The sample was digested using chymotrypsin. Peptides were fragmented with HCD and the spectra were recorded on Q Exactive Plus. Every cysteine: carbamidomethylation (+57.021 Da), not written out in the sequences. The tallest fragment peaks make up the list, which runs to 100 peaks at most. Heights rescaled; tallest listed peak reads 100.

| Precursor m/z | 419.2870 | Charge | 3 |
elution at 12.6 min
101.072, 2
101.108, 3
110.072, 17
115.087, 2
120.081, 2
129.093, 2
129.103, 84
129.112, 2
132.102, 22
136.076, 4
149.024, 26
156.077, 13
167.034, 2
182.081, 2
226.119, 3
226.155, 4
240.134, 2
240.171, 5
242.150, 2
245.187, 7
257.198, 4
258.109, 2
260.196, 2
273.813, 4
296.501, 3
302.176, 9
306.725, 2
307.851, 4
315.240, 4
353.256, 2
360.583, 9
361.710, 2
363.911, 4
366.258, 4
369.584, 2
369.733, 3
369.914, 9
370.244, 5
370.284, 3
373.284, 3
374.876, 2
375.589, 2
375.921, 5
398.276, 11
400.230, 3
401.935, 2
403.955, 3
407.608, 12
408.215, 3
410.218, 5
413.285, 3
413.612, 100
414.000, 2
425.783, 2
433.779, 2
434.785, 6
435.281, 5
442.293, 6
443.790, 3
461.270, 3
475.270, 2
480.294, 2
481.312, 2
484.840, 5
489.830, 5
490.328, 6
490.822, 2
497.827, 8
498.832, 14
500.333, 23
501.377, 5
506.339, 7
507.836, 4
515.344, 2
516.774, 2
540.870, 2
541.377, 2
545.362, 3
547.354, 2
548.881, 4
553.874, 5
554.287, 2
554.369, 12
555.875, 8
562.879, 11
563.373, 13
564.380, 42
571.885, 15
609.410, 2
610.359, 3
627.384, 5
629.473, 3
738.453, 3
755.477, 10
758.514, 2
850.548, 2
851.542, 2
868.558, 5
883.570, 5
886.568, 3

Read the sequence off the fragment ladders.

The precursor at m/z 419.2870, charge 3+, has a neutral mass of 1254.839 Da.

Reading from the C-terminal end, the y series starts at water plus a proton (19.018):
y1 132.102: +113.084 = L/I
y2 245.187: +113.085 = L/I
y3 373.284: +128.097 = K
y4 501.377: +128.093 = K
y5 629.473: +128.096 = K
y6 758.514: +129.041 = E
y7 886.568: +128.054 = Q
The whole peptide (MH+) lies 369.28 above the last y ion, matching unidentified residues

Reading the b ions from the N-terminus, with a proton (1.007) as the start:
b2 257.198: +256.191 = perhaps K + K
b3 370.284: +113.086 = L/I
b5 627.384: +257.100 = perhaps A + W, or C(+57.02) + P, or E + Q (order unknown)
b6 755.477: +128.093 = K
b7 883.570: +128.093 = K
Beyond the last b ion, up to the whole peptide (MH+, less water): 354.27 = unidentified residues

Partial sequence: [256.191 Da]LQEKKKLL. L = Leu or Ile.

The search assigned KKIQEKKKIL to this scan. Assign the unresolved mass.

KK weighs 256.190, for the gap of 256.191.
Calculated mass 1254.839 Da; observed 1254.839 Da.

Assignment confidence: 0.99
Fragment annotation: 101.072 -> Imm-Q | 101.108 -> a1 | 129.103 -> b2^2 | 132.102 -> y1 | 240.171 -> b2-NH3 | 242.150 -> internal-IQ | 245.187 -> y2 | 257.198 -> b2 | 258.109 -> internal-QE | 306.725 -> y5-NH3^2 | 315.240 -> y5^2 | 353.256 -> b3-NH3 | 369.733 -> b6-NH3^2 | 370.244 -> internal-KIQ | 370.284 -> b3 | 373.284 -> y3 | 413.285 -> parent-H2O^3 | 413.612 -> parent-NH3^3 | 433.779 -> b7-NH3^2 | 434.785 -> y7-H2O^2 | 435.281 -> y7-NH3^2 | 442.293 -> b7^2 | 443.790 -> y7^2 | 481.312 -> b4-NH3 | 497.827 -> b8-NH3^2 | 500.333 -> y8^2 | 501.377 -> y4 | 506.339 -> b8^2 | 553.874 -> b9-H2O^2 | 554.369 -> b9-NH3^2 | 562.879 -> b9^2 | 564.380 -> y9^2 | 610.359 -> b5-NH3 | 627.384 -> b5 | 629.473 -> y5 | 738.453 -> b6-NH3 | 755.477 -> b6 | 758.514 -> y6 | 868.558 -> y7-H2O | 883.570 -> b7 | 886.568 -> y7